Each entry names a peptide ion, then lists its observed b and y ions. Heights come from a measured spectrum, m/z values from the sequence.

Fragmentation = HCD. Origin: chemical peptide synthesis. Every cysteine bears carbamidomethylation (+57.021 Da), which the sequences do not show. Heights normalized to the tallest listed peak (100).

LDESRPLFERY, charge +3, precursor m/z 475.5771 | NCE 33
182.081 3 y1+
229.118 9 b2+
338.182 6 y2+
412.719 3 y6++
467.225 2 y3+
490.769 2 y7++
534.285 36 y8++
598.807 58 y9++
614.293 4 y4+
656.320 100 y10++
824.430 9 y6+

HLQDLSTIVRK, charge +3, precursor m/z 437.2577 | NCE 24
147.113 7 y1+
247.622 4 b4++
251.150 13 b2+
258.187 10 y4++
303.214 4 y2+
304.164 8 b5++
308.711 27 y5++
347.680 15 b6++
352.227 26 y6++
379.209 5 b3+
402.282 42 y3+
408.769 18 y7++
494.236 100 b4+
515.366 37 y4+
530.311 14 y9++
582.330 11 b10++
586.854 18 y10++
607.320 44 b5+
616.414 54 y5+
694.352 15 b6+
703.446 51 y6+
795.400 12 b7+

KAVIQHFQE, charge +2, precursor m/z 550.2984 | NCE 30
148.060 7 y1+
200.139 31 b2+
299.208 31 b3+
339.208 28 b6++
412.292 28 b4+
412.742 28 b7++
423.187 24 y3+
476.772 100 b8++
560.246 38 y4+
677.409 59 b6+
688.305 21 y5+
801.389 48 y6+
824.478 55 b7+
900.457 52 y7+
971.495 65 y8+

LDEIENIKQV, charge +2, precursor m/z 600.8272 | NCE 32
118.086 11 y1+
229.118 100 b2+
246.145 19 y2+
358.161 74 b3+
374.240 49 y3+
471.245 6 b4+
487.324 9 y4+
542.288 17 b9++
601.367 30 y5+
714.330 13 b6+
730.409 33 y6+
827.415 15 b7+
843.493 16 y7+
955.509 7 b8+
972.536 13 y8+
1083.568 11 b9+
1087.563 24 y9+

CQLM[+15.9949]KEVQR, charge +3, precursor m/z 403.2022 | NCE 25
175.119 16 y1+
201.627 3 y3++
266.148 1 y4++
289.096 35 b2+
303.178 43 y2+
330.195 28 y5++
339.159 4 b5++
402.181 19 b3+
402.246 73 y3+
403.680 12 b6++
403.713 50 y6++
453.215 3 b7++
460.255 100 y7++
524.284 14 y8++
531.289 49 y4+
549.216 9 b4+
659.383 22 y5+
677.311 2 b5+
806.354 3 b6+
806.419 1 y6+

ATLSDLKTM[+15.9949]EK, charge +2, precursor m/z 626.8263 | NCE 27
147.113 10 y1+
173.092 34 b2+
276.155 5 y2+
286.176 4 b3+
373.208 9 b4+
383.212 6 y6++
423.191 7 y3+
440.726 4 y7++
484.242 42 y8++
488.235 14 b5+
524.238 36 y4+
540.784 94 y9++
591.308 49 y10++
601.319 7 b6+
652.333 31 y5+
729.414 4 b7+
765.417 29 y6+
830.462 4 b8+
880.444 36 y7+
967.477 100 y8+
977.497 3 b9+
1080.561 45 y9+
1106.540 9 b10+
1181.608 3 y10+

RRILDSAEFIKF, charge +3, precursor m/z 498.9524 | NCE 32
166.086 21 y1+
294.181 15 y2+
327.706 20 b5++
371.222 2 b6++
406.741 4 b7++
471.262 84 b8++
544.796 100 b9++
601.338 35 b10++
654.405 2 b5+
665.385 9 b11++
754.413 1 y6+
941.516 4 b8+
1088.585 8 b9+

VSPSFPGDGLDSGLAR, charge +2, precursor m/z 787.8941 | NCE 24
187.108 2 b2+
371.193 2 b4+
503.294 2 y5+
518.261 9 b5+
529.267 8 y11++
602.801 8 y12++
618.321 1 y6+
694.844 100 y14++
738.360 9 y15++
903.453 2 y9+
960.474 3 y10+
1057.527 61 y11+
1204.596 5 y12+
1291.628 3 y13+
1388.680 2 y14+

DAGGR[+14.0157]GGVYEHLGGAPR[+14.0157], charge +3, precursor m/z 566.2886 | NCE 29
187.071 1 b2+
189.135 1 y1+
286.187 2 y2+
361.209 24 y7++
414.246 9 y4+
425.730 4 y8++
471.267 100 y5+
488.728 5 b10++
507.262 3 y9++
557.257 83 b11++
584.352 53 y6+
613.799 30 b12++
642.310 6 b13++
670.821 3 b14++
684.342 9 b8+
706.339 4 b15++
721.410 9 y7+
847.406 11 b9+
850.453 1 y8+
976.448 60 b10+
1113.507 3 b11+

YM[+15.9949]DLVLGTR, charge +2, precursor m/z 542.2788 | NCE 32
175.119 4 y1+
311.106 13 b2+
333.188 19 y3+
426.133 22 b3+
446.272 36 y4+
460.747 3 y8++
539.217 6 b4+
545.341 35 y5+
638.285 2 b5+
658.425 25 y6+
773.452 100 y7+
920.487 15 y8+

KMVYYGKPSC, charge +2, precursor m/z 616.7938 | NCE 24
179.048 33 y1+
260.143 43 b2+
266.081 10 y2+
359.211 60 b3+
363.133 100 y3+
437.692 2 y7++
484.257 3 b8++
487.226 3 y8++
491.228 8 y4+
522.274 35 b4+
527.773 13 b9++
548.250 56 y5+
552.746 5 y9++
685.338 29 b5+
711.313 49 y6+
742.359 10 b6+
870.454 37 b7+
874.376 68 y7+
973.445 71 y8+
1054.539 8 b9+
1104.485 57 y9+